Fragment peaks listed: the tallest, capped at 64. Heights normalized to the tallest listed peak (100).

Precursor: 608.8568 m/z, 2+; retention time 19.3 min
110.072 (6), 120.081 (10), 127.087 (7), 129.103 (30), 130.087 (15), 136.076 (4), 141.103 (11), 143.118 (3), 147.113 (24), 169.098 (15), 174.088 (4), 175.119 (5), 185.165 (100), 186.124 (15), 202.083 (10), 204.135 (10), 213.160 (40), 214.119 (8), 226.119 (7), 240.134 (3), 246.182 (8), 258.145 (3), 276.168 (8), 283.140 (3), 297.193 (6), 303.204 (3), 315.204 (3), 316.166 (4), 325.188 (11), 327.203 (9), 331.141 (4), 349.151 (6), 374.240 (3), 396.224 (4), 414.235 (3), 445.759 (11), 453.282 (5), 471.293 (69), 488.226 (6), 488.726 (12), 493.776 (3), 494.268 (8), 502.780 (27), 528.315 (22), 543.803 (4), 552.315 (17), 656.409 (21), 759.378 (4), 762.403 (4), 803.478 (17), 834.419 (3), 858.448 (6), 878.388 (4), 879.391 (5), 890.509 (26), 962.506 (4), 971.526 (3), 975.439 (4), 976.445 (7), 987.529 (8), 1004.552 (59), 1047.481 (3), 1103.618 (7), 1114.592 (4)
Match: IVNSFK[+57.0215]PGAVK - more likely than not
Neutral mass: 1215.699 Da
Explained peaks:
110.072 6 unknown
120.081 10 imm F
127.087 7 unknown
129.103 30 y1-H2O
130.087 15 y1-NH3
136.076 4 unknown
141.103 11 unknown
143.118 3 unknown
147.113 24 y1
169.098 15 unknown
174.088 4 internal NS-CO
175.119 5 unknown
185.165 100 a2
186.124 15 internal VN-CO
202.083 10 internal NS
204.135 10 unknown
213.160 40 b2
214.119 8 internal VN
226.119 7 internal PGA
240.134 3 unknown
246.182 8 y2
258.145 3 unknown
276.168 8 unknown
283.140 3 unknown
297.193 6 unknown
303.204 3 unknown
315.204 3 unknown
316.166 4 unknown
325.188 11 internal PGAV
327.203 9 b3
331.141 4 internal NSF-H2O
349.151 6 internal NSF
374.240 3 y4
396.224 4 b4-H2O
414.235 3 b4
445.759 11 y8++
453.282 5 unknown
471.293 69 y5
488.226 6 unknown
488.726 12 unknown
493.776 3 y9-H2O++
494.268 8 y9-NH3++
502.780 27 y9++
528.315 22 unknown
543.803 4 y10-NH3++
552.315 17 y10++
656.409 21 y6
759.378 4 unknown
762.403 4 unknown
803.478 17 y7
834.419 3 unknown
858.448 6 unknown
878.388 4 unknown
879.391 5 unknown
890.509 26 y8
962.506 4 unknown
971.526 3 b9
975.439 4 unknown
976.445 7 unknown
987.529 8 y9-NH3
1004.552 59 y9
1047.481 3 unknown
1103.618 7 y10
1114.592 4 unknown

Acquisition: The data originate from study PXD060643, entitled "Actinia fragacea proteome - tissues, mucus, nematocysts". Organism: Actinia fragacea. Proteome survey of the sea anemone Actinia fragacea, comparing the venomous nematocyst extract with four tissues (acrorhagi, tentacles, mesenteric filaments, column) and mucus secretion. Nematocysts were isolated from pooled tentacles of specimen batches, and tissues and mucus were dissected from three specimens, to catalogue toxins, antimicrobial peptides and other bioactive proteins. Conditions of this sample: extract: SDT buffer protein extract, trypsin digest. The protease here was trypsin. Recorded with HCD fragmentation (instrument: Q Exactive HF).